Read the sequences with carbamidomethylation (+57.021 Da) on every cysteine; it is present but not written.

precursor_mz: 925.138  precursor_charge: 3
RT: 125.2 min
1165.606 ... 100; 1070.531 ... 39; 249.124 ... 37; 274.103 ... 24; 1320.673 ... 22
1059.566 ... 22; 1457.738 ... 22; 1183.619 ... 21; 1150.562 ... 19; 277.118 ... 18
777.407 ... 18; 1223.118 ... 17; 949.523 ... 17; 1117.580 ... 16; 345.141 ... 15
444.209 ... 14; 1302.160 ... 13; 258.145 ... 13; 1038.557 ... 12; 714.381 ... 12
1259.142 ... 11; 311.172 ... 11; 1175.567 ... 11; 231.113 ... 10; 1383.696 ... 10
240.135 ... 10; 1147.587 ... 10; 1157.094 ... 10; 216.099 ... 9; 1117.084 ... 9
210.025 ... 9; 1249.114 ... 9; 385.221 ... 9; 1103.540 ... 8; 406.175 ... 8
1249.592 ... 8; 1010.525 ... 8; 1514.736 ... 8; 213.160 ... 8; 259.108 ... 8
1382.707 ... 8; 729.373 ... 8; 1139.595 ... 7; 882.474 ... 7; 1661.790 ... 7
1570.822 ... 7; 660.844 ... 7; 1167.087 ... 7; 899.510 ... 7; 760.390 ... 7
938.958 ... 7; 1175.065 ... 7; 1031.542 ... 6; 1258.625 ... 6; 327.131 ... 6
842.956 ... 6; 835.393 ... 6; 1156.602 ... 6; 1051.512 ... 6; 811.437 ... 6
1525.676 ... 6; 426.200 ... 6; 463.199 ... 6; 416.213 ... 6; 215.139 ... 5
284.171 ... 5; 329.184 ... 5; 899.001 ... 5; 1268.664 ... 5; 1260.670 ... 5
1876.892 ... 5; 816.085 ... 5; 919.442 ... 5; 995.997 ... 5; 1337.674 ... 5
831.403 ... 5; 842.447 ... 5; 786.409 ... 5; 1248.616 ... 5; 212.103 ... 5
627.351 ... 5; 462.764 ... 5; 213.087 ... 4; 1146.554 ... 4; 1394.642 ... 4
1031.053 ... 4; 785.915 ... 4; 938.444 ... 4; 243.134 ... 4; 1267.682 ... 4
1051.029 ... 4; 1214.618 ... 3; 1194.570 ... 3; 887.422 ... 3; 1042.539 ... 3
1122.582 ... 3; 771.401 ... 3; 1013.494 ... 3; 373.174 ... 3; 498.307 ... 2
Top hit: VASADPDGYTLLLHHIGMATSATLYR
Certainty: 99%
Also possible: nothing close
Mods: none
Elemental formula: C123H193N33O38S
Matched intensity: 54%
Precursor neutral mass: 2772.392 Da
Order not fixed by the main ion series: G17-M18, T20-R26
Explained peaks: {"y21²⁺": 1165.606, "y10": 1070.531, "internal SAD": 274.103, "y12": 1320.673, "y19²⁺": 1059.566, "y13": 1457.738, "y11": 1183.619, "y14-NH3²⁺": 777.407, "y22²⁺": 1223.118, "y17²⁺": 949.523, "y20²⁺ iso1": 1117.580, "internal ASAD": 345.141, "b5": 444.209, "y24²⁺": 1302.160, "b3": 258.145, "b4-H2O": 311.172, "b3-H2O": 240.135, "y21-NH3²⁺": 1157.094, "y20²⁺": 1117.084, "y13²⁺": 729.373, "y8": 882.474, "y14": 1570.822, "y12²⁺": 660.844, "y16²⁺ iso1": 899.510, "y23²⁺": 1258.625, "y21-H2O²⁺": 1156.602, "y7": 811.437, "b5-H2O": 426.200, "a5": 416.213, "internal TL": 215.139, "b4": 329.184, "y16²⁺": 899.001, "y25²⁺": 1337.674, "y15²⁺": 842.447, "internal DP": 213.087, "y18²⁺": 1031.053, "y14²⁺": 785.915, "y22-NH3²⁺": 1214.618}
Probably co-isolated: EFFGSSQLSQFMDQTNPLSEITHK, charge 3, m/z 924.44; its peaks: b2 277.118, y2 284.171, y3 385.221, y4 498.307, y5 627.351, y6 714.381, y9 1038.557

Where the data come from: enzyme=trypsin. Instrument | Q Exactive.